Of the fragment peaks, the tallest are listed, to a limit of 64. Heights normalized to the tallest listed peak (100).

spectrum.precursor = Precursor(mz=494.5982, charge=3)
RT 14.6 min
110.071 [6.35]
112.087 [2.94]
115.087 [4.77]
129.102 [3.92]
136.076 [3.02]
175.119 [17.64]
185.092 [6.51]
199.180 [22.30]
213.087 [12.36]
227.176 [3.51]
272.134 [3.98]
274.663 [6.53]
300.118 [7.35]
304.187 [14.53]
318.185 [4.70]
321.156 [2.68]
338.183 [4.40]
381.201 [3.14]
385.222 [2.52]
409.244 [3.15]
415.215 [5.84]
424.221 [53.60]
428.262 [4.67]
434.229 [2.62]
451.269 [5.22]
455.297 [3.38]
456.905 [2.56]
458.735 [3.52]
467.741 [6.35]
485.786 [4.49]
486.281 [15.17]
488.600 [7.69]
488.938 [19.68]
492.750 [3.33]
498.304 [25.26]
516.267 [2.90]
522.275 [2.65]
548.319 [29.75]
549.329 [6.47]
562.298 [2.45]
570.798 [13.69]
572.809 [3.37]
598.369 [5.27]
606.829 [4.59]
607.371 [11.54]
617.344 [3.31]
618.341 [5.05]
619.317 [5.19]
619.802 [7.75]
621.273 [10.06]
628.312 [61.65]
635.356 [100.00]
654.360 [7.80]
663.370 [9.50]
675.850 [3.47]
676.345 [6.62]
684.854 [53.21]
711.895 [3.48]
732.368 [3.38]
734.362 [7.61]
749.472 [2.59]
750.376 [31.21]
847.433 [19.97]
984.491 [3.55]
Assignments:
635.356: b5
628.312: y10++
424.221: b7++
684.854: y11++
750.376: y6
548.319: y4
498.304: b4
199.180: a2
175.119: y1
570.798: y9++
213.087: internal-PD
607.371: a5
619.802: y10-NH3++
488.600: parent-H2O+++
300.118: internal-PDS
676.345: y11-NH3++
274.663: y4++
185.092: internal-SP
110.071: immonium H
467.741: b8++
415.215: b7-H2O++
451.269: y3
618.341: b5-NH3
318.185: b5++
338.183: y2
272.134: internal-DR
984.491: y8
458.735: b8-H2O++
227.176: b2
675.850: y11-H2O++
732.368: y6-H2O
572.809: b10++
492.750: y8++
136.076: immonium Y
112.087: immonium R-NH3
516.267: b9++
321.156: y2-NH3
522.275: internal-IDRH
456.905: y11+++
385.222: internal-IDR
ID: LIDRHPDSPLYR, probability 0.90
Calculated mass: 1480.7787 Da | Precursor error: -4.0 ppm | Intensity explained: 77% | Cleavages seen: 11 of 11 | From protein: Tetratricopeptide TPR_2 repeat protein (Amuc_0610, B2UPH0) | Protein positions: 103-114 | Species: Akkermansia muciniphila | Stretches of unproven order: none

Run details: The sample originates from Akkermansia muciniphila ATCC BAA-835. Experimental condition: strain: MucT (ATCC BAA-835); material: cells; medium: basal medium; treatment: vehicle control; time: 12 h. The proteins were cleaved with trypsin. These are HCD spectra acquired on Orbitrap Exploris 480.